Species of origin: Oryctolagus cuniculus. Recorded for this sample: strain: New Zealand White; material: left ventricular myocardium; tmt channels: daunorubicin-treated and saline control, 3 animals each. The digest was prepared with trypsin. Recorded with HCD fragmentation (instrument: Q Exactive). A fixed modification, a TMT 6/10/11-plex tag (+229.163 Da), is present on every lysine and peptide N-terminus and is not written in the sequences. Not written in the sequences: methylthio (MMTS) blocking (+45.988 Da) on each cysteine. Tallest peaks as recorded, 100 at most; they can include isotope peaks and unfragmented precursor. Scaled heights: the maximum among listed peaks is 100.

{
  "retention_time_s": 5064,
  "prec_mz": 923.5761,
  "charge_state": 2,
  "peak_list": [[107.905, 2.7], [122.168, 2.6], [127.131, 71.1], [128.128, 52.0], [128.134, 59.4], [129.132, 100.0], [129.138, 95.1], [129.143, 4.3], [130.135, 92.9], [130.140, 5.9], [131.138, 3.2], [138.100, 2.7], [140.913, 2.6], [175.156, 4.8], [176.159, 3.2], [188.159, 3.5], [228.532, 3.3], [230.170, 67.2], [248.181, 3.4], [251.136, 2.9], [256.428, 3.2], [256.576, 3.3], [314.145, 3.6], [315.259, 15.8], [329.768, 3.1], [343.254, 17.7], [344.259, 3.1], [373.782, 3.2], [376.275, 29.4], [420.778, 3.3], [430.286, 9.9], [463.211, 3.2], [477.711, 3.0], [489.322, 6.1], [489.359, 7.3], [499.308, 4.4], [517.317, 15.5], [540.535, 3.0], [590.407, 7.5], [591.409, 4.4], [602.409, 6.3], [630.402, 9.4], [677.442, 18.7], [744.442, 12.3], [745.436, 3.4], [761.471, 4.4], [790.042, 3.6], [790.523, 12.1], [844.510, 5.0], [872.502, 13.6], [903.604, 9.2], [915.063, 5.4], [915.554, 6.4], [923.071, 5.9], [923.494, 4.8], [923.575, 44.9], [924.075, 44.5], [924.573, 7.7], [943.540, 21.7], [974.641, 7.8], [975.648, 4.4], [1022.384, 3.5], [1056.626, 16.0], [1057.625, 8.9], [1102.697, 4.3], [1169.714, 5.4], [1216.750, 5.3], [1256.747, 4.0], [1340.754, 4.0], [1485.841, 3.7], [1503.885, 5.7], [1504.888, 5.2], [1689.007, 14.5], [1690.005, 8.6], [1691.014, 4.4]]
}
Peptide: LSSLNQALLSTLK
Estimated probability: 99%
Modified residues: only the fixed ones
Calculated monoisotopic mass: 1845.1341 Da
Error: +1.9 ppm
Bond coverage: 12 of 12
Protein: Calponin-homology (CH) domain-containing protein (G1TQ93)
Precursor neutral mass: 1845.138 Da
Fragment assignments:
  376.28 y1
  489.36 y2
  590.41 y3
  677.44 y4
  790.52 y5
  903.60 y6
  974.64 y7
  1102.70 y8
  1216.75 y9
  1503.89 y12
  343.25 b1
  430.29 b2
  517.32 b3
  630.40 b4
  744.44 b5
  872.50 b6
  943.54 b7
  1056.63 b8
  1169.71 b9
  1256.75 b10
  499.31 b3-H2O
  1340.75 b11-NH3
  315.26 a1
  489.32 a3
  602.41 a4
  844.51 a6
  915.06 precursor-NH3 2+
  923.58 precursor 2+
  314.15 int(NQA)
  230.17 whole tag
  127.13 reporter
  128.13 reporter
  128.13 reporter
  129.13 reporter
  129.14 reporter
  129.14 reporter
  130.14 reporter
  130.14 reporter
  131.14 reporter
  344.26 b1 13C
  591.41 y3 13C
  924.08 precursor 2+ 13C
  924.57 precursor 2+ 13C2
  975.65 y7 13C
  1057.63 b8 13C
  1504.89 y12 13C